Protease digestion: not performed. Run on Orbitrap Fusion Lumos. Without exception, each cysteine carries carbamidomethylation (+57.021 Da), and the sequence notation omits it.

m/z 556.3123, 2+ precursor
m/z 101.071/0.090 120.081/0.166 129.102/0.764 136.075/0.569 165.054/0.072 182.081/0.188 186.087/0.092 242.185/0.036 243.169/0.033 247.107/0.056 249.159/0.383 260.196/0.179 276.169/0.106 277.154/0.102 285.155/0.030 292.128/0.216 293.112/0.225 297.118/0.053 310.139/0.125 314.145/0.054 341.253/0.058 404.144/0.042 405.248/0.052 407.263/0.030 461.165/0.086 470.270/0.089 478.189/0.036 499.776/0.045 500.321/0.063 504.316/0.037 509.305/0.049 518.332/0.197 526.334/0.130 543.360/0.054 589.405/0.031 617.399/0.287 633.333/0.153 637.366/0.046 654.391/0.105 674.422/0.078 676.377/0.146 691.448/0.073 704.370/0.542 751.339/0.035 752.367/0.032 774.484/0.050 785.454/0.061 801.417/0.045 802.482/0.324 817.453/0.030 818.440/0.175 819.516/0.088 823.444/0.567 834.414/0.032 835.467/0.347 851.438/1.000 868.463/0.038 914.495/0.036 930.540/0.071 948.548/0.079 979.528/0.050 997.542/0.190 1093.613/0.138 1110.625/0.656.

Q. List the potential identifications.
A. YLKLVGQQY - confident

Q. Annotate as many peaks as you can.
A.
101.071  immonium Q
136.075  immonium Y
182.081  y(1)
249.159  a(2)
277.154  b(2)
285.155  int(VGQ)
292.128  y(2)-H2O
293.112  y(2)-NH3
310.139  y(2)
314.145  int(GQQ)
341.253  int(KLV)
405.248  b(3)
478.189  y(4)-NH3
500.321  b(4)-H2O
518.332  b(4)
589.405  a(5)
617.399  b(5)
674.422  b(6)
774.484  a(7)
785.454  b(7)-NH3
802.482  b(7)
818.440  y(7)-NH3
835.467  y(7)
930.540  b(8)
948.548  y(8)

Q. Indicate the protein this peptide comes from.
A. Ras GTPase-activating protein nGAP (RASAL2, Q9UJF2, Homo sapiens), residues 381 to 389.

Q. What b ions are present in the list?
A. b2, b3, b4, b5, b6, b7 and b8.

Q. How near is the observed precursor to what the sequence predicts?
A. We calculate m/z 556.3109, so the error is +2.4 ppm.

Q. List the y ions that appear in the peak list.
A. y1, y2, y7 and y8.